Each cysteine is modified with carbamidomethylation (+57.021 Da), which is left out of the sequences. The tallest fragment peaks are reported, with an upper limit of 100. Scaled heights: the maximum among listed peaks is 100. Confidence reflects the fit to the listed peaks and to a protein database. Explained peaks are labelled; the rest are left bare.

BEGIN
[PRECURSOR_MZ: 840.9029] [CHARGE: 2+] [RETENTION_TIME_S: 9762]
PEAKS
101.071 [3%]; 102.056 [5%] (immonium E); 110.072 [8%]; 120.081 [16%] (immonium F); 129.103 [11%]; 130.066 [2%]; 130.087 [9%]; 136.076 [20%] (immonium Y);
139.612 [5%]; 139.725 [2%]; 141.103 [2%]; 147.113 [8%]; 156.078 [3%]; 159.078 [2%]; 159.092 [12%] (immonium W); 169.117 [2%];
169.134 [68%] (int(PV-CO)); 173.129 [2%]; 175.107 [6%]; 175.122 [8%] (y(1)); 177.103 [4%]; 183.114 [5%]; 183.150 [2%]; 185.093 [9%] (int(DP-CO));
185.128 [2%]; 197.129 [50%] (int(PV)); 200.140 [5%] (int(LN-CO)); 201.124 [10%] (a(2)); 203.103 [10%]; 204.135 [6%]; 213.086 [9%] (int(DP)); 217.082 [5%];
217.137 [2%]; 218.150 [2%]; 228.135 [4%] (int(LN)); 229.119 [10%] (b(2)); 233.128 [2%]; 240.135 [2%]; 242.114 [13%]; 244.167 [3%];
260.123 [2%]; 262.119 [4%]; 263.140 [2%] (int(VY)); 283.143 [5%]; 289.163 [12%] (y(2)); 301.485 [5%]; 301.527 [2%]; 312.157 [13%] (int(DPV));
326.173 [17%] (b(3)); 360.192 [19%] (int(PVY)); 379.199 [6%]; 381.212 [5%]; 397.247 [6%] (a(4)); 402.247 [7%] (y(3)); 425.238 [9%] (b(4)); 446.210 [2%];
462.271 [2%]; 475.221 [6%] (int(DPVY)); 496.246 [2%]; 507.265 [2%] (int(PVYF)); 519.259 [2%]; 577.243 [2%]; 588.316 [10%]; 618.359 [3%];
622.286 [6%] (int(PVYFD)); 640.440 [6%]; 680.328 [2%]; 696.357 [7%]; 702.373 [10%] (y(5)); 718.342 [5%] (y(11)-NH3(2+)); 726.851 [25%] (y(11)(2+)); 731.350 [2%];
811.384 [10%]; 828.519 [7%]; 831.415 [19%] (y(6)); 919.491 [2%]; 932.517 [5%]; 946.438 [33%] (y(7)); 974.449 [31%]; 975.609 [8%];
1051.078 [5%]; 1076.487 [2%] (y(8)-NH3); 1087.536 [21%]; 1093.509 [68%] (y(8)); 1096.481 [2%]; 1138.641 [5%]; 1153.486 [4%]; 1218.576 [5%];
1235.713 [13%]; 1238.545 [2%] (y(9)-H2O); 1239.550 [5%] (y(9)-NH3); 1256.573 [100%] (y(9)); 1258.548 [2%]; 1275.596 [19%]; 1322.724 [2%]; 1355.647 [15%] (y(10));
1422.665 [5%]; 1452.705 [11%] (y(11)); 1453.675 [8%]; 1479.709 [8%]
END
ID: IDPVYFDENWLNR
How sure: 0.99
Molecular formula: C78H109N19O23
Theoretical neutral mass: 1679.7944 Da
Precursor error: -1.9 ppm
Explained intensity: 63%
Bond coverage: 10 of 12
From protein: Protein Hook homolog 3 (HOOK3, A0A8V0Y7B7)
Residues: 48-60
Species: Gallus gallus
Neutral mass: 1679.791 Da
Order taken from the database: I1-D2, N9-W10
Likely also present: TTGFGMIYDSLDYAK (2+, m/z 841.39): 147.113 = y(1) | 203.103 = b(2) | 218.150 = y(2) | 260.123 = b(3) | 381.212 = y(3) | 696.357 = y(6) | 811.384 = y(7) | 974.449 = y(8) | 1087.536 = y(9) | 1218.576 = y(10) | 1275.596 = y(11) | 1422.665 = y(12)

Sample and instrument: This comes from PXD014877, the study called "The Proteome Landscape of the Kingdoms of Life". Recorded for this sample: organism: Gallus gallus; fraction: high-pH fraction 7. Proteolysis was carried out with trypsin. For these measurements the instrument was Q Exactive and fragmentation was done by HCD.